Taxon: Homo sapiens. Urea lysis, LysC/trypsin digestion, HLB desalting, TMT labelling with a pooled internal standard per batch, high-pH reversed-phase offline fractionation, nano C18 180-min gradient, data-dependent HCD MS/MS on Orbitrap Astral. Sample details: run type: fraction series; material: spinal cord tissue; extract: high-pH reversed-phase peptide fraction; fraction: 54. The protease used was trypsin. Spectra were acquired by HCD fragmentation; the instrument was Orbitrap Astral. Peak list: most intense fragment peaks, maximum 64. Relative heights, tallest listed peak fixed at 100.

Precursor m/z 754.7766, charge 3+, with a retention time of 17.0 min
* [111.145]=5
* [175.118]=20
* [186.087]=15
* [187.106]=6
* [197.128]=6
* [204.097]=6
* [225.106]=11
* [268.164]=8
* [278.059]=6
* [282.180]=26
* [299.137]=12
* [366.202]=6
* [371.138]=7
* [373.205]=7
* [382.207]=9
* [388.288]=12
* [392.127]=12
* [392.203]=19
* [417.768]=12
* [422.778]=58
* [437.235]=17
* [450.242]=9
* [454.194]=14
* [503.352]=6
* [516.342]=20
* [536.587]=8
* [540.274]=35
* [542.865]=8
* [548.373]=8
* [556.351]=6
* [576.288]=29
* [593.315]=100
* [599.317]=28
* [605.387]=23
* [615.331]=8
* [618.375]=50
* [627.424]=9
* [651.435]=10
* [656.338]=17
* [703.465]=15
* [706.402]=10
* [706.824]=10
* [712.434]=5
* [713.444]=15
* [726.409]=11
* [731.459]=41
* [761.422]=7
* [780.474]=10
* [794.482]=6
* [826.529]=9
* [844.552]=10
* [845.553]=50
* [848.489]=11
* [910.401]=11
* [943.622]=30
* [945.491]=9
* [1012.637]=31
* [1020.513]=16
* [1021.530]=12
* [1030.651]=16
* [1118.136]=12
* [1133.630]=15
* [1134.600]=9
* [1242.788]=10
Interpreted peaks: 175.118: y1 +R; 593.315: y5; 706.402: y6 +L; 382.207: y7^2 +G; 1020.513: y9 +EQ; 618.375: b3 +(tmtpro)-LAE; 731.459: b4 +L; 844.552: b5 +L; 943.622: b6 +V; 1030.651: b7 +S; 1242.788: b9 +VL; 576.288: y5-NH3; 373.205: y7-H2O^2; 437.235: y8-H2O^2; 713.444: b4-H2O; 826.529: b5-H2O; 1012.637: b7-H2O; 703.465: a4; 186.087: internal QG; 187.106: internal VS; 268.164: internal GLP
ID: (tmtpro)-LAELLVSVLEQGLPPSHR
Certainty: confident
Elemental formula: C96[13C]7H173N25[15N]2O29
Monoisotopic mass: 2261.3068 Da
Precursor mass error: +0.5 ppm
Matched intensity: 44%
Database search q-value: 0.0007
Protein: Chaperone Ric-8A (RIC8A, Q9NPQ8)
Protein positions: 46-63
Taxon: Homo sapiens
Order not shown by the fragments: L1-E3, V8-L9, E10-Q11, P14-H17